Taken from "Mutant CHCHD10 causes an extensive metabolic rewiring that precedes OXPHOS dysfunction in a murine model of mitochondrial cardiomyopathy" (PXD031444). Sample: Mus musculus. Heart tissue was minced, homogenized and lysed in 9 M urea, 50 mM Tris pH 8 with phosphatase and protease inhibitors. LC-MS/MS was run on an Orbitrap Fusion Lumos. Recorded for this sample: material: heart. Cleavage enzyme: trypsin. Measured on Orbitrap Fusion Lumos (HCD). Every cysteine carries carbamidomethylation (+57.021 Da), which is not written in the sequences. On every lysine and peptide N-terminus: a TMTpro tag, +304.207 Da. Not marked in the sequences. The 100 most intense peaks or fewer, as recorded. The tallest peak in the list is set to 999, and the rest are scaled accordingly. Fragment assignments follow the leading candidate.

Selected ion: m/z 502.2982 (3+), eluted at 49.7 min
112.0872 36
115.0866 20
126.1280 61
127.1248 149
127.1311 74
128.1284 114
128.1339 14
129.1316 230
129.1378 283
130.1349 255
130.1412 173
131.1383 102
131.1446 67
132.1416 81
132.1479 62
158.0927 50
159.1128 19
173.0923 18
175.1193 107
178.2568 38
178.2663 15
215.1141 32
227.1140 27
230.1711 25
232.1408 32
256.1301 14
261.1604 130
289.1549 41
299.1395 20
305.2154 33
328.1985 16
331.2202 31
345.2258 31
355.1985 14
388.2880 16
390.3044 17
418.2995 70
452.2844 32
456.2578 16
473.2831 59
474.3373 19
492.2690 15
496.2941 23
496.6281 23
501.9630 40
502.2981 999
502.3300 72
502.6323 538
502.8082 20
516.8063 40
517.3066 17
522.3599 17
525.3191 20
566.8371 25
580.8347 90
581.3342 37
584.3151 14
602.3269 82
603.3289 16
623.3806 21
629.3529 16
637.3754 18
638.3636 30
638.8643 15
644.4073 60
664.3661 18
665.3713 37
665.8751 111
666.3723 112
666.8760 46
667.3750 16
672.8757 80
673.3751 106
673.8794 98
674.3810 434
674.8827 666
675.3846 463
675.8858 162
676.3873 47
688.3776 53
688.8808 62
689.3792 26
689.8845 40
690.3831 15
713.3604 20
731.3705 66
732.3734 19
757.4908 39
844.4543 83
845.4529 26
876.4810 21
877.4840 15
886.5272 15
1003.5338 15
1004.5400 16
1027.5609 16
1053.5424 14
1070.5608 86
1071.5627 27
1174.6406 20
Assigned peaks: 175.1193 = y(1) +R, 232.1408 = y(2) +G, 345.2258 = y(3) +L, 473.2831 = y(4) +Q, 602.3269 = y(5) +E, 731.3705 = y(6) +E, 844.4543 = y(7) +L, 418.2995 = b(1) +I, 331.2202 = b(3)++ +SR, 452.2844 = b(5)++ +LE, 516.8063 = b(6)++ +E, 580.8347 = b(7)++ +Q, 637.3754 = b(8)++ +L, 158.0927 = y(1)-NH3, 215.1141 = y(2)-NH3, 328.1985 = y(3)-NH3, 456.2578 = y(4)-NH3, 584.3151 = y(5)-H2O, 713.3604 = y(6)-H2O, 492.2690 = y(8)-NH3++, 1070.5608 = y(9)-NH3, 644.4073 = b(3)-NH3, 757.4908 = b(4)-NH3, 886.5272 = b(5)-NH3, 390.3044 = a(1), 496.2941 = parent-H2O+++, 496.6281 = parent-NH3+++, 502.2981 = parent+++, 112.0872 = imm(R-NH3), 305.2154 = intact tag, 126.1280 = reporter ion, 127.1248 = reporter ion, 127.1311 = reporter ion, 128.1284 = reporter ion, 128.1339 = reporter ion, 129.1316 = reporter ion, 129.1378 = reporter ion, 130.1349 = reporter ion, 130.1412 = reporter ion, 131.1383 = reporter ion, 131.1446 = reporter ion, 132.1416 = reporter ion, 132.1479 = reporter ion, 502.6323 = parent+++ M+1, 517.3066 = b(6)++ M+1, 581.3342 = b(7)++ M+1, 603.3289 = y(5) M+1, 732.3734 = y(6) M+1, 845.4529 = y(7) M+1, 1071.5627 = y(9)-NH3 M+1
Interpretation: ISRLEEQLGR (confidence 0.99)
Formula: C58[13C]7H114N18[15N]2O20
Theoretical neutral mass: 1503.8694 Da
Mass error: +2.2 ppm
Matched intensity: 57%
Protein's organism: Mus musculus